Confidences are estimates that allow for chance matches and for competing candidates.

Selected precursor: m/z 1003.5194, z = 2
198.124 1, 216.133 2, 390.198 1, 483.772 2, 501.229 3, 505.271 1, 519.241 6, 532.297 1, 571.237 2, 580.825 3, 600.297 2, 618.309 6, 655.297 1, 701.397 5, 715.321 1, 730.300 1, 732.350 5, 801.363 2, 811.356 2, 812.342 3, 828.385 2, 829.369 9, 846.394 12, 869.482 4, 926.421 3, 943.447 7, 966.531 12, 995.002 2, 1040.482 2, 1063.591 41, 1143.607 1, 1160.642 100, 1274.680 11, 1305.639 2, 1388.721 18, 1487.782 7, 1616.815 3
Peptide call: SSSKEVNNPPPPAPVATGTR
Posterior probability: 0.99
Mods: none
Precursor error: +0.7 ppm
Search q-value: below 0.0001
Source protein: GTPase-activating protein GYP5 (SMACR_06265, A0A8S8ZK03)
Protein's organism: Sordaria macrospora
Order not shown by the fragments: S1-K4, P12-A13, P14-V15, A16-R20
Assigned peaks: int SK-H2O (198.124), int SK (216.133), b4 (390.198), y10²⁺ (483.772), b5-H2O (501.229), y5 (505.271), b5 (519.241), y11²⁺ (532.297), y12²⁺ (580.825), b6-H2O (600.297), b6 (618.309), y7 (701.397), b7-NH3 (715.321), b7 (732.350), b8-H2O (828.385), b8-NH3 (829.369), b8 (846.394), y9 (869.482), b9-NH3 (926.421), b9 (943.447), y10 (966.531), p-NH3²⁺ (995.002), y11 (1063.591), y12-NH3 (1143.607), y12 (1160.642), y13 (1274.680), b13 (1305.639), y14 (1388.721), y15 (1487.782)

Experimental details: Sample source (organism): Sordaria macrospora. Conditions of this sample: strain: R19027 (wild type); genotype: wild type; genome: PRJNA391581; material: mycelium; time: 7 days; medium: BMM liquid medium; method: trypsin digestion, pH 8. For digestion, trypsin was used.